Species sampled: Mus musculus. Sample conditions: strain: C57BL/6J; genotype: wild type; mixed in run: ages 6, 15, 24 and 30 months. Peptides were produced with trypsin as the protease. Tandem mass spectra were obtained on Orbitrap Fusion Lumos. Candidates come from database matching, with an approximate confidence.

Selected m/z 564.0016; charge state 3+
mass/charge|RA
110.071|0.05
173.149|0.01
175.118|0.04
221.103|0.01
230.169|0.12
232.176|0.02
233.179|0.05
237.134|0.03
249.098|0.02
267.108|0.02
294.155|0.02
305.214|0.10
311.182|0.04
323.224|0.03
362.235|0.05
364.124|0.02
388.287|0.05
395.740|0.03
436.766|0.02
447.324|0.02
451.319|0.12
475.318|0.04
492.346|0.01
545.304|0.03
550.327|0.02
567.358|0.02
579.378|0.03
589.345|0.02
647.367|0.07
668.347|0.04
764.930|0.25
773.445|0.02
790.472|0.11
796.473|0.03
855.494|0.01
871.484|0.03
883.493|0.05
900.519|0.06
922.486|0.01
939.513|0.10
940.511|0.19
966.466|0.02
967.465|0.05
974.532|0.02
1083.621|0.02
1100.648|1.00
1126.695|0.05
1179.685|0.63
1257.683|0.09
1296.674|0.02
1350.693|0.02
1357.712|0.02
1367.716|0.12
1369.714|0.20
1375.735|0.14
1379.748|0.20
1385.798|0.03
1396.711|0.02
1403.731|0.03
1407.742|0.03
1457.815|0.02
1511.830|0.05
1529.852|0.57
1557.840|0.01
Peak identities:
mz,ion
451.319,y_1 +K(+304.21)
579.378,y_2 +Q
790.472,y_4 +PN
395.740,y_4(2+)
1100.648,y_7 +GPR
362.235,b_1 +(+304.21)-G
475.318,b_2 +L
647.367,b_4 +DG
900.519,b_6 +PR
773.445,y_4-NH3
1083.621,y_7-NH3
883.493,b_6-NH3
447.324,a_2
311.182,int GPR
305.214,whole tag
Leading candidate: (+304.21)-GLDGPRPNQK(+304.21)
Confidence: 99%
Formula: C61[13C]14H126N18[15N]4O21; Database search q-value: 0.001; Measured neutral mass: 1688.983 Da; Residues the ladder does not order: P5-R6, P7-N8